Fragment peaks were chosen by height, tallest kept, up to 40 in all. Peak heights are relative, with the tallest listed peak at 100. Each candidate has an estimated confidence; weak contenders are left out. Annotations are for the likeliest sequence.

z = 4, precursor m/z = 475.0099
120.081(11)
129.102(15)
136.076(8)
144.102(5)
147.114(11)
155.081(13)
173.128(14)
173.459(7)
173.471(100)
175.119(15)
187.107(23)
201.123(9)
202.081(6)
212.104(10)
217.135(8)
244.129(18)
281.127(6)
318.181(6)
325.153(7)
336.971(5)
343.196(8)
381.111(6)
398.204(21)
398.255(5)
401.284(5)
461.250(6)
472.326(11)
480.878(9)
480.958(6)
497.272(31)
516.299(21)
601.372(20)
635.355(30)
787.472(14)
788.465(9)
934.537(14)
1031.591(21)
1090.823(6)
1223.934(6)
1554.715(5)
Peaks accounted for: 120.081 -> imm F, 175.119 -> y1, 244.129 -> b2, 398.204 -> b4, 401.284 -> y3, 472.326 -> y4, 497.272 -> b5, 516.299 -> y8^2, 601.372 -> y5, 787.472 -> y6, 934.537 -> y7, 1031.591 -> y8
Best hit: KDPGVPNSAPFK[Carboxymethyl]EALLR (75%)
Observed mass: 1896.010 Da

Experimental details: Sample source (organism): Homo sapiens. Sample conditions: material: immortalized podocytes, streptavidin pulldown. The peptides result from digestion with trypsin. Recorded on Orbitrap Fusion.